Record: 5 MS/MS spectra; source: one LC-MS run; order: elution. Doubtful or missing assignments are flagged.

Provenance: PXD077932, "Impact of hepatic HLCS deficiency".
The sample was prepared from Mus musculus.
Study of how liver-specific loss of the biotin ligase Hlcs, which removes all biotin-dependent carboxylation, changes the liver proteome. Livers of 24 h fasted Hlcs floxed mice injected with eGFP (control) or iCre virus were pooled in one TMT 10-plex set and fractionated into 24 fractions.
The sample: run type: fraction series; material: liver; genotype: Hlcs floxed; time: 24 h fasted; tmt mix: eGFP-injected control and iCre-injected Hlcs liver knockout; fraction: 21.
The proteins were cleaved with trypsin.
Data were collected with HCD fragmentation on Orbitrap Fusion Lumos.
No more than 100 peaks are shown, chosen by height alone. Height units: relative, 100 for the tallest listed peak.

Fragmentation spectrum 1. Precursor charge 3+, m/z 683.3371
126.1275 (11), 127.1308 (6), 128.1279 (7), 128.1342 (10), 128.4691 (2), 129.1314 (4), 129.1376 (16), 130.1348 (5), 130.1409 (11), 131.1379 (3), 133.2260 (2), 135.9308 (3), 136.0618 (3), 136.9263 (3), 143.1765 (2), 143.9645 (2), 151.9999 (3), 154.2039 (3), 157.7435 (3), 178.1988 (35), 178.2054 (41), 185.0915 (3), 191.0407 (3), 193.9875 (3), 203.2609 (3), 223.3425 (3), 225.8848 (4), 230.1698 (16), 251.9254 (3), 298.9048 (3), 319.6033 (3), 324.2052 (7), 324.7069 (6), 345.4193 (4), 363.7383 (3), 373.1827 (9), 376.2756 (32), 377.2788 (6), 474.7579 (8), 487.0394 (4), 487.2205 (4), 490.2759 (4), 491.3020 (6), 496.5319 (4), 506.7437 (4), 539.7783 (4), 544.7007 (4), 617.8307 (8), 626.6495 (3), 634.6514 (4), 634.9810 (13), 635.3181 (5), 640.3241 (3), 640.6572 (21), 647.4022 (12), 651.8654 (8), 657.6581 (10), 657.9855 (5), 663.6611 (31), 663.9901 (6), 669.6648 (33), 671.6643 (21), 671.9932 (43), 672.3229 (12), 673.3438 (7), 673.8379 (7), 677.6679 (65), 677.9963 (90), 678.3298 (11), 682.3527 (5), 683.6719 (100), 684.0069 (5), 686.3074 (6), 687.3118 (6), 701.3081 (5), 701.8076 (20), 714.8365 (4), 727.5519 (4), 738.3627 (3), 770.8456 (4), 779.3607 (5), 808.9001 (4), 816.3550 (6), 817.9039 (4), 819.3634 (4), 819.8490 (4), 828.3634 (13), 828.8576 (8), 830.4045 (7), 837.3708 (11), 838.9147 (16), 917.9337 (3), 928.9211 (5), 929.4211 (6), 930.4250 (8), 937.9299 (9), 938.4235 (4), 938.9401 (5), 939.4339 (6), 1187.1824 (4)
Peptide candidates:
  ESRPSEEREWDRDK[TMT6plex] 0.60
  none of these 0.40
Neutral mass: 2046.989 Da
Assignments:
126.1275: reporter
127.1308: reporter
128.1279: reporter
128.1342: reporter
129.1314: reporter
129.1376: reporter
130.1348: reporter
130.1409: reporter
131.1379: reporter
230.1698: whole tag
324.2052: y3^2+
324.7069: y3^2+ 13C
373.1827: b3
376.2756: y1
377.2788: y1 13C
474.7579: y5^2+
491.3020: y2
640.3241: y13^3+
647.4022: y3
673.3438: y8-17^2+
677.6679: prec-17^3+
677.9963: prec-17^3+ 13C
678.3298: prec-17^3+ 13C2
686.3074: b6
701.3081: b11^2+
770.8456: b12-17^2+
779.3607: b12^2+

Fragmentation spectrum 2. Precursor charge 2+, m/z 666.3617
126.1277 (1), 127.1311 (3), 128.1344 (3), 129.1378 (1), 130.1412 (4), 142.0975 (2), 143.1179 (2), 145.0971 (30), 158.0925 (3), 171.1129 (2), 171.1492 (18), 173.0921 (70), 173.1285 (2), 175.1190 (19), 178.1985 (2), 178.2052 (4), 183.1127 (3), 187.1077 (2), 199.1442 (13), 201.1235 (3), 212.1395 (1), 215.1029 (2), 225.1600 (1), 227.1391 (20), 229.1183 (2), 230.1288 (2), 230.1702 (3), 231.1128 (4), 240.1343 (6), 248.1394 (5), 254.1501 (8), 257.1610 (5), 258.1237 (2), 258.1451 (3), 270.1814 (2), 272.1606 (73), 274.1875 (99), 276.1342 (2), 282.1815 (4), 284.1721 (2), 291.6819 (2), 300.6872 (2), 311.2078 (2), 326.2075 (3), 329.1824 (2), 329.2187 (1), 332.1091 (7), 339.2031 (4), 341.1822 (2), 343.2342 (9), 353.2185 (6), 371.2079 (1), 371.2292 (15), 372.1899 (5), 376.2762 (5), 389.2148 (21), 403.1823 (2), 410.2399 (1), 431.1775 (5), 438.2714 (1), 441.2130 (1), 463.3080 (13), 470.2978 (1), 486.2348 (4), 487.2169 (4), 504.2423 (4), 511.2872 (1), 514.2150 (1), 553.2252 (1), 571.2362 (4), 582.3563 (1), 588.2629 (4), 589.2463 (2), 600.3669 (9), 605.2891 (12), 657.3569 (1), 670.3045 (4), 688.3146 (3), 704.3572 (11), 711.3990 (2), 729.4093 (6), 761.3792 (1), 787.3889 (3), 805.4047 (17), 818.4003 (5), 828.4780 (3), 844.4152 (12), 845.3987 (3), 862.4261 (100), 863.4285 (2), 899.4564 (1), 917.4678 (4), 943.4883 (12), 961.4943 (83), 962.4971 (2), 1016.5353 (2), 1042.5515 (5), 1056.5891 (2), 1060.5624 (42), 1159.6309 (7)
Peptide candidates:
  QFLDVEHSK[TMT6plex] 0.90
Mass error: +0.3 ppm
Cleavages seen: 7 of 8
Taxon: Mus musculus
Neutral mass: 1330.709 Da
Assignments:
126.1277: reporter
127.1311: reporter
128.1344: reporter
129.1378: reporter
130.1412: reporter
230.1702: whole tag
248.1394: a2
258.1237: b2-18
276.1342: b2
371.2079: b3-18
372.1899: b3-17
376.2762: y1
389.2148: b3
463.3080: y2
486.2348: b4-18
487.2169: b4-17
504.2423: b4
582.3563: y3-18
600.3669: y3
657.3569: prec-18^2+
711.3990: y4-18
729.4093: y4
828.4780: y5
1056.5891: y7

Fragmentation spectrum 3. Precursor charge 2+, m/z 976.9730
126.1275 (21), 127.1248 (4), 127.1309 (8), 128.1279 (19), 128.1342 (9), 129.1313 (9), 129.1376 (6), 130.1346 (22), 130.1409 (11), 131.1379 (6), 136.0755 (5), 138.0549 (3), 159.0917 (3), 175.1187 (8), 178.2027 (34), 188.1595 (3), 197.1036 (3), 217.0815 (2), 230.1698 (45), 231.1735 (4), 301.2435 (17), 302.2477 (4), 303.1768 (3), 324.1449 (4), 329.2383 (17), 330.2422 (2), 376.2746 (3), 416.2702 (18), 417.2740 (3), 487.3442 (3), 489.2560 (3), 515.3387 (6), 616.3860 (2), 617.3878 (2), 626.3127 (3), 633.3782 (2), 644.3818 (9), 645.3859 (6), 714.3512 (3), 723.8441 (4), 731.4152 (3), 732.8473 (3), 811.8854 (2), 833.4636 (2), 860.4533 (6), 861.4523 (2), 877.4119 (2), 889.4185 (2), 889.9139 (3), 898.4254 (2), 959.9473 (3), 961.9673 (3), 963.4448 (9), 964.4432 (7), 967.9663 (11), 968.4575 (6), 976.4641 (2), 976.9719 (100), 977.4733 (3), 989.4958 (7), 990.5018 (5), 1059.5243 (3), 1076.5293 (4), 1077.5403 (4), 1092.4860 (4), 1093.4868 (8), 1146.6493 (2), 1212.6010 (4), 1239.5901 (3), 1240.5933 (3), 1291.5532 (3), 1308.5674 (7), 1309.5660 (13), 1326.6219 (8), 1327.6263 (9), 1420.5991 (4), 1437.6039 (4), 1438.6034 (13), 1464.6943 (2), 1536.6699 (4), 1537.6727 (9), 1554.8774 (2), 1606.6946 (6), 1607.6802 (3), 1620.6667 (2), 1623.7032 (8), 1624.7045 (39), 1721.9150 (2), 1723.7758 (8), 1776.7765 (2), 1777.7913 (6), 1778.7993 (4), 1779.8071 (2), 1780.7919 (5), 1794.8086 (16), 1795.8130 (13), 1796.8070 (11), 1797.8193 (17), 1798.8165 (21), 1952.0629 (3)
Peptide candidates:
  [TMT6plex]-VSVESEESYSHWQR at M+1 0.99
Cleavages seen: 13 of 13
Taxon: Mus musculus
Neutral mass: 1951.931 Da (M+1 peak)
Assignments:
126.1275: reporter
127.1248: reporter
127.1309: reporter
128.1279: reporter
128.1342: reporter
129.1313: reporter
129.1376: reporter
130.1346: reporter
130.1409: reporter
131.1379: reporter
136.0755: Imm-Y
159.0917: Imm-W
175.1187: y1
230.1698: whole tag
231.1735: whole tag 13C
301.2435: a1
302.2477: a1 13C
303.1768: y2
329.2383: b1
330.2422: b1 13C
416.2702: b2
417.2740: b2 13C
487.3442: a3
489.2560: y3
515.3387: b3
616.3860: a4
617.3878: a4 13C
626.3127: y4
644.3818: b4
645.3859: b4 13C
731.4152: b5
860.4533: b6
861.4523: b6 13C
889.4185: b13^2+
889.9139: b13^2+ 13C
963.4448: y7
964.4432: y7 13C
967.9663: prec-17^2+
976.4641: prec^2+
976.9719: prec^2+ 13C
977.4733: prec^2+ 13C2
989.4958: b7
990.5018: b7 13C
1076.5293: b8
1077.5403: b8 13C
1092.4860: y8
1093.4868: y8 13C
1239.5901: b9
1240.5933: b9 13C
1308.5674: y10
1309.5660: y10 13C
1326.6219: b10
1327.6263: b10 13C
1437.6039: y11
1438.6034: y11 13C
1536.6699: y12
1537.6727: y12 13C
1623.7032: y13
1624.7045: y13 13C

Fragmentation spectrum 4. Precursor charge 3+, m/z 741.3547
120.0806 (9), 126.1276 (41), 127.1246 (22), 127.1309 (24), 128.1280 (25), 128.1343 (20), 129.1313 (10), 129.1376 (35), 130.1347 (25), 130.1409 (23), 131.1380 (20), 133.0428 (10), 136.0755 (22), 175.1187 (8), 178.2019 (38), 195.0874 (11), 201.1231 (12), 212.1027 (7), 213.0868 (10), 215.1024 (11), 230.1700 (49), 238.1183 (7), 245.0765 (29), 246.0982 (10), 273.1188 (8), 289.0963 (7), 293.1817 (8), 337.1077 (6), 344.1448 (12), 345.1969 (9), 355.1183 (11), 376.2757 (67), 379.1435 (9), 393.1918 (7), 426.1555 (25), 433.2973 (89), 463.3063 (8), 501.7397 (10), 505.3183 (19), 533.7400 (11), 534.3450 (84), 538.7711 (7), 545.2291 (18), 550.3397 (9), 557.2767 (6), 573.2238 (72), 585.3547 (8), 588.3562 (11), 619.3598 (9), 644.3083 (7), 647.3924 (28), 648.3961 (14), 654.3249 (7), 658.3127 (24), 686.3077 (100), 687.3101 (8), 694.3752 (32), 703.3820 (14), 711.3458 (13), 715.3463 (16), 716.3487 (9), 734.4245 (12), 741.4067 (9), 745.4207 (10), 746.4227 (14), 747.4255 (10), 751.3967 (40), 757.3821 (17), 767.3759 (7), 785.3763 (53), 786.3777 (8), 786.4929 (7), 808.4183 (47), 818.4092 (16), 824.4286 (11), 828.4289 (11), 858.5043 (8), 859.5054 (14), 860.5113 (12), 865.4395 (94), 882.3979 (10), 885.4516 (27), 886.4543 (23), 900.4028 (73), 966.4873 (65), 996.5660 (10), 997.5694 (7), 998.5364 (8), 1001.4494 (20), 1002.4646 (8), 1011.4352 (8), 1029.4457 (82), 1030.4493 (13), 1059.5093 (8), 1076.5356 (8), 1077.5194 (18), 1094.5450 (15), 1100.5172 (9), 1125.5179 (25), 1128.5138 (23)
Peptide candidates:
  HGC[Carbamidomethyl]AFLVDEVQTGGGC[Carbamidomethyl]TGK[TMT6plex] 0.99
Mass error: -1.6 ppm
Cleavages seen: 17 of 18
Taxon: Mus musculus
Neutral mass: 2221.042 Da
Assignments:
120.0806: Imm-F
126.1276: reporter
127.1246: reporter
127.1309: reporter
128.1280: reporter
128.1343: reporter
129.1313: reporter
129.1376: reporter
130.1347: reporter
130.1409: reporter
131.1380: reporter
133.0428: Imm-C(cam)
195.0874: b2
215.1024: internal VD
230.1700: whole tag
245.0765: internal DE
273.1188: internal TGGG
289.0963: internal GC[Carbamidomethyl]A
337.1077: b3-18
344.1448: internal VDE
355.1183: b3
376.2757: y1
379.1435: internal C[Carbamidomethyl]AF
393.1918: b7^2+
426.1555: b4
433.2973: y2
534.3450: y3
538.7711: y9-18^2+
545.2291: a5
573.2238: b5
658.3127: a6
686.3077: b6
687.3101: b6 13C
694.3752: y4
751.3967: y5
757.3821: a7
785.3763: b7
786.3777: b7 13C
808.4183: y6
865.4395: y7
882.3979: b8-18
900.4028: b8
966.4873: y8
1001.4494: a9
1011.4352: b9-18
1029.4457: b9
1030.4493: b9 13C
1076.5356: y9-18
1077.5194: y9-17
1094.5450: y9
1100.5172: a10
1128.5138: b10

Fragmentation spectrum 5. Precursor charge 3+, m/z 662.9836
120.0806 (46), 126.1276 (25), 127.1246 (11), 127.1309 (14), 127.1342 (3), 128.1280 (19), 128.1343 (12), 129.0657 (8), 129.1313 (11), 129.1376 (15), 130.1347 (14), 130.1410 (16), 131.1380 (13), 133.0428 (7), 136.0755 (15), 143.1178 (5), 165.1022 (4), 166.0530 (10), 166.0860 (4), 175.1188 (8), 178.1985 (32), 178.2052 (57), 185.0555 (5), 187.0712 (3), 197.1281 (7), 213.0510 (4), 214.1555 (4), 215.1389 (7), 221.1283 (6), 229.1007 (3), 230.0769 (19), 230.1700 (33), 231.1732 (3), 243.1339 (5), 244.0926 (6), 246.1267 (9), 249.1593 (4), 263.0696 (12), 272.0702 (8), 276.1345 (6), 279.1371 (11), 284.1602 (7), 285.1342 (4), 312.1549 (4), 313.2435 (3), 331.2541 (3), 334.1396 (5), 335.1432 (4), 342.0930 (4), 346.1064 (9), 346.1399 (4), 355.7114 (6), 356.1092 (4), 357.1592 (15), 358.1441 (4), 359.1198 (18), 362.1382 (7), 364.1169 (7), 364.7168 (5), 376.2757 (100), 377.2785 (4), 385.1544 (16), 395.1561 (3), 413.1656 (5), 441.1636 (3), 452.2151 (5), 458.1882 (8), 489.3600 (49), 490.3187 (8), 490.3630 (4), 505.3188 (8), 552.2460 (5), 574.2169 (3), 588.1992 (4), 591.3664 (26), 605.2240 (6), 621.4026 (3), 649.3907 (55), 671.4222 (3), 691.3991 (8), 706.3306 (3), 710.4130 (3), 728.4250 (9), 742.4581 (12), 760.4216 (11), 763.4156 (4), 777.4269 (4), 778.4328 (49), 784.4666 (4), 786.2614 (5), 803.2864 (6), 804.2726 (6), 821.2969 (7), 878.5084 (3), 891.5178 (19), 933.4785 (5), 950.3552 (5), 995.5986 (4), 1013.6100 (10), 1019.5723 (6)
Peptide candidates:
  DNEVM[Oxidation]DTFQIEC[Carbamidomethyl]LK[TMT6plex] 0.99
Mass error: +0.6 ppm
Cleavages seen: 11 of 13
Taxon: Mus musculus
Neutral mass: 1985.929 Da
Assignments:
120.0806: Imm-F
126.1276: reporter
127.1246: reporter
127.1309: reporter
127.1342: reporter
128.1280: reporter
128.1343: reporter
129.1313: reporter
129.1376: reporter
130.1347: reporter
130.1410: reporter
131.1380: reporter
133.0428: Imm-C(cam)
213.0510: b2-17
215.1389: internal IE-28
230.0769: b2
230.1700: whole tag
231.1732: whole tag 13C
243.1339: internal IE
244.0926: internal NE
263.0696: internal M[Oxidation]D
276.1345: internal FQ
342.0930: b3-17
346.1064: internal M[Oxidation]DT-18
359.1198: b3
362.1382: internal VM[Oxidation]D
364.1169: internal M[Oxidation]DT
376.2757: y1
377.2785: y1 13C
441.1636: b4-17
458.1882: b4
489.3600: y2
490.3630: y2 13C
588.1992: b5-17
605.2240: b5
649.3907: y3
760.4216: y4-18
778.4328: y4
803.2864: b7-18
804.2726: b7-17
821.2969: b7
891.5178: y5
950.3552: b8-18
1019.5723: y6